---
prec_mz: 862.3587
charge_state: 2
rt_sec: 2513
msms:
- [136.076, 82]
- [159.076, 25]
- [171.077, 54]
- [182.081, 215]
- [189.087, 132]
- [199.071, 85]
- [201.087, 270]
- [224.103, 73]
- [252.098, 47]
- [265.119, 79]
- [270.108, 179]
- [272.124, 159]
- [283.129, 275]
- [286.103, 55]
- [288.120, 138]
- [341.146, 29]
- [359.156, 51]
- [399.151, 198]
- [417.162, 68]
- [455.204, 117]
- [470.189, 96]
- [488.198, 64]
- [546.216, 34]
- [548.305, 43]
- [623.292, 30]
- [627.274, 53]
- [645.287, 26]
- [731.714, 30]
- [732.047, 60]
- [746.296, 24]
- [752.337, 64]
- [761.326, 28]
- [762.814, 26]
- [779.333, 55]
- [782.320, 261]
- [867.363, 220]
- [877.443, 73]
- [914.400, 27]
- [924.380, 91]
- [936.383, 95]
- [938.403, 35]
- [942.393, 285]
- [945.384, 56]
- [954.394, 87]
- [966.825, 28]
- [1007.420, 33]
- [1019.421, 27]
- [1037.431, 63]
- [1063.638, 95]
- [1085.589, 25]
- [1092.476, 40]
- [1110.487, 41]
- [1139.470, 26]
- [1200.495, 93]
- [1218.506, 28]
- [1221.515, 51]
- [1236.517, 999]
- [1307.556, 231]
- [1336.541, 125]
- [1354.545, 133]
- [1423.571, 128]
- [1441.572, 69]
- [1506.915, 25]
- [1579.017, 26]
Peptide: ESAEAPGHYPAEDSTY
Conf.: 99%
Alternatives: nothing close
PTMs: none | Precursor error: +1.1 ppm | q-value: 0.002 | Protein's organism: Homo sapiens | Precursor neutral mass: 1722.703 Da | Residues whose order the peaks leave open: E1-A3, G7-H8, P10-A11, E12-D13
Matched peaks: 182.08 = y1+ | 283.13 = y2+ | 782.32 = y7+ | 945.38 = y8+ | 1139.47 = y10+ | 1236.52 = y11+ | 1307.56 = y12+ | 288.12 = b3+ | 417.16 = b4+ | 488.20 = b5+ | 779.33 = b8+ | 942.39 = b9+ | 1110.49 = b11+ | 1354.55 = b13+ | 1441.57 = b14+ | 265.12 = y2-H2O+ | 1218.51 = y11-H2O+ | 199.07 = b2-H2O+ | 270.11 = b3-H2O+ | 399.15 = b4-H2O+ | 470.19 = b5-H2O+ | 761.33 = b8-H2O+ | 924.38 = b9-H2O+ | 1092.48 = b11-H2O+ | 1221.52 = b12-H2O+ | 1336.54 = b13-H2O+ | 1423.57 = b14-H2O+ | 762.81 = b15-H2O++ | 189.09 = a2+ | 914.40 = a9+ | 159.08 = internal SA | 201.09 = internal AE | 272.12 = internal AEA | 359.16 = internal SAEA | 455.20 = internal PGHY | 623.29 = internal PGHYPA | 136.08 = imm(Y)

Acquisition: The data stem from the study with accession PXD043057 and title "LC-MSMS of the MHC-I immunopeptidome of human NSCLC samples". Origin (species): Homo sapiens. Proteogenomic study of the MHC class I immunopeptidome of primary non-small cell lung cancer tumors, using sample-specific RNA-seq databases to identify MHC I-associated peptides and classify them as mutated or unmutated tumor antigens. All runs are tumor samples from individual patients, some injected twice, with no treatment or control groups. Sample details: material: lung tumor tissue; clinical group: non-small cell lung carcinoma; extract: MHC class I immunoprecipitation (W6/32), eluted peptides. These peptides were analyzed without prior protease digestion. The measurements were made on orbitrap.